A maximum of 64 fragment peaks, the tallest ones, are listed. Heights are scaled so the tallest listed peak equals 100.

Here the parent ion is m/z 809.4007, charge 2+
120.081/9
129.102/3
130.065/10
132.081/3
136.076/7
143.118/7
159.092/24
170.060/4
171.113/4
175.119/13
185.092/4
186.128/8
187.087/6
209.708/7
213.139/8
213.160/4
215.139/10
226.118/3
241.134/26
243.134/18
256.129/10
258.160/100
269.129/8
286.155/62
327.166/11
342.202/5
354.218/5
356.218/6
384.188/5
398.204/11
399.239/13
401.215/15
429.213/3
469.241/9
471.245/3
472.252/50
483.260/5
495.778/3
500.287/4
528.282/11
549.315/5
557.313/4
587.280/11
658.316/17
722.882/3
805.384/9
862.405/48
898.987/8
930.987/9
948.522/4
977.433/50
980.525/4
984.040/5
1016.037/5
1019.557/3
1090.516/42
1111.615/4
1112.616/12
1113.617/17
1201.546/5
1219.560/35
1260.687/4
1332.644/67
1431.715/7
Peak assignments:
m/z 175.12: y1
m/z 401.22: y3
m/z 472.25: y4
m/z 587.28: y5
m/z 658.32: y6
m/z 805.38: y7
m/z 862.41: y8
m/z 977.43: y9
m/z 1090.52: y10
m/z 1219.56: y11
m/z 1332.64: y12
m/z 1431.72: y13
m/z 286.16: b2
m/z 399.24: b3
m/z 528.28: b4
m/z 384.19: y3-17
m/z 1201.55: y11-18
m/z 258.16: a2
m/z 500.29: a4
m/z 213.16: int. VL
m/z 215.14: int. LE-28
m/z 243.13: int. LE
m/z 342.20: int. VLE
m/z 356.22: int. LEL
m/z 471.25: int. LELD
m/z 120.08: immonium F
m/z 159.09: immonium W
Hits:
#1 WVLELDGFADAPER [99%]
Molecular formula: C74H108N18O23; Theoretical neutral mass: 1616.7835 Da; Explained intensity: 72%; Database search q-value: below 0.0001; Source protein: Fe-S assembly protein IscX (H16_A1165, Q0KCG5); Precursor neutral mass: 1616.787 Da

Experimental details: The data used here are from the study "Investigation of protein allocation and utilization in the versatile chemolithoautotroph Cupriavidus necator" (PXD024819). This one is from Cupriavidus necator H16. The sample: strain: H16 (DSM 428); genome: GCA_000009285.2; material: whole cells; setting: chemostat steady state; medium: minimal medium, ammonium limitation (fructose carbon source); dilution rate: 0.25 per hour. Proteins were proteolysed with trypsin. Instrument used: Q Exactive HF. Fragmentation used: HCD.